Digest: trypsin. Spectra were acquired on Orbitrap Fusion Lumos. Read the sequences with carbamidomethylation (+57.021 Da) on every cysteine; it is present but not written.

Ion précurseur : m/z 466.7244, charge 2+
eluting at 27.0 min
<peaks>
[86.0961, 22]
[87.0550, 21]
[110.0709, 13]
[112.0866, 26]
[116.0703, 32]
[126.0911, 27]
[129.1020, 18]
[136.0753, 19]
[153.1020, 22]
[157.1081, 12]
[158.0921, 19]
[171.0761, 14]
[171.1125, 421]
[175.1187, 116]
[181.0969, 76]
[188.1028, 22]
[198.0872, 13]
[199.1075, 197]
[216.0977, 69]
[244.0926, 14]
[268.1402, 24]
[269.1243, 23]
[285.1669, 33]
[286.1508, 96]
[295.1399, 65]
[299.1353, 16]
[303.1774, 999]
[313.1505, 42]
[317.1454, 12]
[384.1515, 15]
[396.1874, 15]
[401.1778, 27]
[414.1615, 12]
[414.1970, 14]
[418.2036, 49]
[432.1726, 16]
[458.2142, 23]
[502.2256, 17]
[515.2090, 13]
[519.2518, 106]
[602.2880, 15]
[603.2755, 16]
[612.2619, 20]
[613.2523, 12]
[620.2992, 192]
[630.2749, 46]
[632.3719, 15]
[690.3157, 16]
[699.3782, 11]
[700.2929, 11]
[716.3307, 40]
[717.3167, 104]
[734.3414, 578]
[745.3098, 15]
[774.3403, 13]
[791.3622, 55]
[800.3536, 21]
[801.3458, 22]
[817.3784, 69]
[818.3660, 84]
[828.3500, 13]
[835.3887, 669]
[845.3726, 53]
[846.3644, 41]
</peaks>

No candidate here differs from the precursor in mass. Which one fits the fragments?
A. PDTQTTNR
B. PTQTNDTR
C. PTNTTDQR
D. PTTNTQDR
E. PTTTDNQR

The answer is C. How many b and y ions match? 3 for A, 5 for B, 11 for C, 8 for D and 8 for E.

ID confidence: very high
Matched peaks:
- 175.1187: y1
- 303.1774: y2
- 418.2036: y3
- 519.2518: y4
- 620.2992: y5
- 734.3414: y6
- 835.3887: y7
- 199.1075: b2
- 313.1505: b3
- 414.1970: b4
- 630.2749: b6
- 157.1081: y1-H2O
- 158.0921: y1-NH3
- 285.1669: y2-H2O
- 286.1508: y2-NH3
- 401.1778: y3-NH3
- 502.2256: y4-NH3
- 602.2880: y5-H2O
- 603.2755: y5-NH3
- 716.3307: y6-H2O
- 717.3167: y6-NH3
- 817.3784: y7-H2O
- 818.3660: y7-NH3
- 181.0969: b2-H2O
- 295.1399: b3-H2O
- 396.1874: b4-H2O
- 612.2619: b6-H2O
- 171.1125: a2
- 458.2142: parent-NH3++
- 188.1028: internal TN-CO
- 198.0872: internal TN-H2O
- 216.0977: internal TN
- 244.0926: internal DQ
- 299.1353: internal TNT-H2O
- 317.1454: internal TNT
- 432.1726: internal NTTD
- 87.0550: imm N
- 112.0866: imm R-NH3